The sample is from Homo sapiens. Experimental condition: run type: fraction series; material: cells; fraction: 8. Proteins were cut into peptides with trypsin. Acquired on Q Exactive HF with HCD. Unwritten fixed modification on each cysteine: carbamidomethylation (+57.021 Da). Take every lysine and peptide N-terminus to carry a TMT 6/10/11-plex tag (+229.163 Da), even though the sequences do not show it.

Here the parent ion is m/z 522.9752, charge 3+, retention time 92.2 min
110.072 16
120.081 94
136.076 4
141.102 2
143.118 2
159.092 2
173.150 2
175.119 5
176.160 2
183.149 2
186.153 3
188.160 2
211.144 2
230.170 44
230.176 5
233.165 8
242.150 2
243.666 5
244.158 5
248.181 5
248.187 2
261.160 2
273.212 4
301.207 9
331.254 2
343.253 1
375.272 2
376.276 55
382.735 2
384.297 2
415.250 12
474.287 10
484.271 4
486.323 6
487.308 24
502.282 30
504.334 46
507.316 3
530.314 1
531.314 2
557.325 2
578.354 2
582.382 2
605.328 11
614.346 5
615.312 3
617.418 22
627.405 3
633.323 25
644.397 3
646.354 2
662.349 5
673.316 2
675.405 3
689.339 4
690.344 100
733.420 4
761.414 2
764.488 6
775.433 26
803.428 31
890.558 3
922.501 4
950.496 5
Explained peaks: 376.276 (y1) | 504.334 (y2) | 617.418 (y3) | 764.488 (y4) | 301.207 (b1) | 415.250 (b2) | 502.282 (b3) | 633.323 (b4) | 690.344 (b5) | 803.428 (b6) | 950.496 (b7) | 486.323 (y2-H2O) | 487.308 (y2-NH3) | 244.158 (y2-NH3 2+) | 484.271 (b3-H2O) | 615.312 (b4-H2O) | 673.316 (b5-NH3) | 273.212 (a1) | 474.287 (a3) | 605.328 (a4) | 662.349 (a5) | 775.433 (a6) | 922.501 (a7) | 233.165 (int LF-CO) | 242.150 (int LQ) | 261.160 (int LF) | 120.081 (immonium F) | 230.170 (whole tag)
Match: ANSMGLFLQK (firm)
Modified residues: only the fixed ones; Molecular formula: C65[13C]8H121N15[15N]2O18S; Monoisotopic mass: 1565.9005 Da; Intensity explained: 85%; Backbone bonds with an ion: 9 of 9; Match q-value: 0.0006; Protein match: Squalene synthase (FDFT1, P37268)